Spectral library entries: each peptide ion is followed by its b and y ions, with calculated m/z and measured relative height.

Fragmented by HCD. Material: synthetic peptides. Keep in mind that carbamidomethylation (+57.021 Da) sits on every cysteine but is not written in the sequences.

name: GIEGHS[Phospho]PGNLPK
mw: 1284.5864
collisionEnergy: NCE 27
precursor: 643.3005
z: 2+
ions:
  147.113: 8  # y(1)
  171.113: 10  # b(2)
  244.166: 100  # y(2)
  300.155: 3  # b(3)
  357.177: 2  # b(4)
  357.250: 13  # y(3)
  465.216: 13  # y(8)^2
  471.293: 3  # y(4)
  493.726: 30  # y(9)^2
  494.236: 25  # b(5)
  521.721: 4  # b(10)^2
  558.248: 25  # y(10)^2
  570.248: 2  # b(11)^2
  614.790: 9  # y(11)^2
  625.367: 53  # y(6)
  661.234: 20  # b(6)
  792.365: 16  # y(7)
  815.308: 3  # b(8)
  929.351: 19  # b(9)
  986.445: 11  # y(9)
  1042.435: 57  # b(10)
  1115.488: 4  # y(10)

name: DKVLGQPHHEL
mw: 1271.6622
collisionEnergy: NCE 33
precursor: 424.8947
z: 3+
ions:
  132.102: 54  # y(1)
  244.129: 74  # b(2)
  261.145: 8  # y(2)
  268.135: 2  # y(4)^2
  316.661: 59  # y(5)^2
  343.198: 54  # b(3)
  398.203: 100  # y(3)
  409.201: 20  # y(7)^2
  456.282: 25  # b(4)
  465.743: 33  # y(8)^2
  506.770: 8  # b(9)^2
  513.303: 21  # b(5)
  515.277: 14  # y(9)^2
  535.262: 28  # y(4)
  571.291: 6  # b(10)^2
  579.325: 2  # y(10)^2
  632.315: 100  # y(5)
  641.362: 5  # b(6)
  817.395: 44  # y(7)
  875.473: 6  # b(8)
  930.479: 9  # y(8)

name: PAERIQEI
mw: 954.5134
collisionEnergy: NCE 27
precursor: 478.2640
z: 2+
ions:
  132.102: 29  # y(1)
  169.097: 19  # b(2)
  261.145: 10  # y(2)
  348.195: 37  # b(6)^2
  412.717: 62  # b(7)^2
  567.325: 12  # b(5)
  658.388: 7  # y(5)
  695.383: 46  # b(6)
  787.431: 56  # y(6)
  824.426: 38  # b(7)
  858.468: 100  # y(7)

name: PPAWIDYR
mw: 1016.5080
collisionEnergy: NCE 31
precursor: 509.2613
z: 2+
ions:
  175.119: 4  # y(1)
  195.113: 5  # b(2)
  266.150: 5  # b(3)
  338.182: 100  # y(2)
  376.690: 1  # y(5)^2
  452.229: 5  # b(4)
  453.209: 6  # y(3)
  460.735: 44  # y(7)^2
  565.313: 3  # b(5)
  566.293: 11  # y(4)
  680.340: 50  # b(6)
  752.373: 29  # y(5)
  823.410: 34  # y(6)
  920.462: 59  # y(7)

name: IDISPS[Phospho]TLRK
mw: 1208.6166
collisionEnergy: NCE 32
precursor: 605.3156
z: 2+
ions:
  147.113: 36  # y(1)
  229.118: 100  # b(2)
  303.214: 6  # y(2)
  391.202: 25  # y(6)^2
  416.298: 6  # y(3)
  429.234: 26  # b(4)
  434.718: 31  # y(7)^2
  491.260: 15  # y(8)^2
  517.346: 13  # y(4)
  548.774: 12  # y(9)^2
  781.397: 30  # y(6)
  868.429: 37  # y(7)
  981.513: 17  # y(8)
  1096.540: 16  # y(9)

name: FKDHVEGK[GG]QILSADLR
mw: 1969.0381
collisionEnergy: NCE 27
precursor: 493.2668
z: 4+
ions:
  175.119: 3  # y(1)
  264.632: 1  # b(4)^2
  276.171: 2  # b(2)
  281.153: 2  # y(5)^2
  288.203: 35  # y(2)
  314.166: 4  # b(5)^2
  337.695: 2  # y(6)^2
  378.687: 4  # b(6)^2
  395.200: 4  # b(9)^3
  403.230: 9  # y(3)
  432.895: 10  # b(10)^3
  470.589: 7  # b(11)^3
  474.267: 16  # y(4)
  499.600: 2  # b(12)^3
  528.257: 9  # b(4)
  561.299: 100  # y(5)
  561.621: 1  # b(14)^3
  565.632: 1  # y(14)^3
  592.296: 19  # b(9)^2
  607.846: 1  # y(10)^2
  608.331: 2  # y(15)^3
  627.325: 5  # b(5)
  648.838: 19  # b(10)^2
  674.383: 33  # y(6)
  705.380: 3  # b(11)^2
  756.367: 2  # b(6)
  787.467: 4  # y(7)

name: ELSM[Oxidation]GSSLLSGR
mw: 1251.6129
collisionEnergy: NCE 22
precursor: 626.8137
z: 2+
ions:
  175.119: 3  # y(1)
  232.140: 20  # y(2)
  243.134: 16  # b(2)
  319.172: 68  # y(3)
  330.166: 5  # b(3)
  432.257: 38  # y(4)
  462.234: 17  # y(9)^2
  477.201: 6  # b(4)
  505.750: 100  # y(10)^2
  534.223: 2  # b(5)
  545.341: 14  # y(5)
  562.292: 8  # y(11)^2
  621.255: 3  # b(6)
  632.373: 32  # y(6)
  708.287: 1  # b(7)
  719.405: 16  # y(7)
  776.426: 59  # y(8)
  821.371: 3  # b(8)
  923.461: 13  # y(9)
  934.455: 5  # b(9)
  1010.494: 27  # y(10)
  1021.487: 2  # b(10)

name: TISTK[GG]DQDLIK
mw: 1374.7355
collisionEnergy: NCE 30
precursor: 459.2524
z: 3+
ions:
  147.113: 18  # y(1)
  187.144: 100  # y(3)^2
  215.139: 13  # b(2)
  260.197: 8  # y(2)
  373.281: 5  # y(3)
  487.269: 11  # y(7)^2
  488.308: 5  # y(4)
  537.793: 9  # y(8)^2
  581.309: 13  # y(9)^2
  616.366: 6  # y(5)
  731.393: 20  # y(6)
  973.531: 8  # y(7)

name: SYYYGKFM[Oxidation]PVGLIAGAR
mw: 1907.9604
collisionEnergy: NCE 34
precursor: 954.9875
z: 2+
ions:
  175.119: 10  # y(1)
  246.156: 2  # y(2)
  251.103: 41  # b(2)
  303.178: 5  # y(3)
  374.215: 9  # y(4)
  414.166: 32  # b(3)
  427.266: 3  # y(9)^2
  487.299: 9  # y(5)
  577.229: 2  # b(4)
  600.383: 4  # y(6)
  634.251: 3  # b(5)
  638.366: 9  # y(12)^2
  657.404: 18  # y(7)
  666.876: 8  # y(13)^2
  748.408: 5  # y(14)^2
  756.473: 4  # y(8)
  762.346: 1  # b(6)
  829.940: 4  # y(15)^2
  853.525: 100  # y(9)
  909.414: 12  # b(7)
  1000.561: 13  # y(10)
  1056.450: 3  # b(8)
  1147.629: 17  # y(11)
  1275.724: 2  # y(12)
  1332.746: 8  # y(13)
  1495.809: 3  # y(14)